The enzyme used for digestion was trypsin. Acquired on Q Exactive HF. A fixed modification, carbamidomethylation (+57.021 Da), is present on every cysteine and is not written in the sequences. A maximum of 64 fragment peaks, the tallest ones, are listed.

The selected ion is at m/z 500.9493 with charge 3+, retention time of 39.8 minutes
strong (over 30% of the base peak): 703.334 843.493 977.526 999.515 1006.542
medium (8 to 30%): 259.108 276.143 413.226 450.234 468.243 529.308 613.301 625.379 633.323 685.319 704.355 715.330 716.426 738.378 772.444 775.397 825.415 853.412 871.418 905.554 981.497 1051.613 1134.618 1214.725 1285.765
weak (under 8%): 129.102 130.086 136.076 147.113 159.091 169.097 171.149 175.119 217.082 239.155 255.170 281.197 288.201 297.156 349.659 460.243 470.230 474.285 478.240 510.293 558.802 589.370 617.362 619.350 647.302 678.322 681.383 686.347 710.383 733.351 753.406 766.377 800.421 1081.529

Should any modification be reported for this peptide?
None to report.

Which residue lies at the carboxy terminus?
The residue is arginine (R).

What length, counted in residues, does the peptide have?
It contains 13 residues.

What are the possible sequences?
VVPAQYAFVIHTR
Match confidence: 99%

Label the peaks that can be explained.
136.076 -> Y immonium | 171.149 -> a(2) | 175.119 -> y(1) | 297.156 -> internal-PAQ | 413.226 -> y(3) | 558.802 -> y(9)-H2O++ | 625.379 -> y(5) | 678.322 -> internal-PAQYAF | 772.444 -> y(6) | 843.493 -> y(7) | 1006.542 -> y(8) | 1134.618 -> y(9)

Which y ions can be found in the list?
y1, y3, y5, y6, y7, y8 and y9.

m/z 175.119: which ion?
At m/z 175.119: y(1), corresponding to the last residue (R), charge 1+.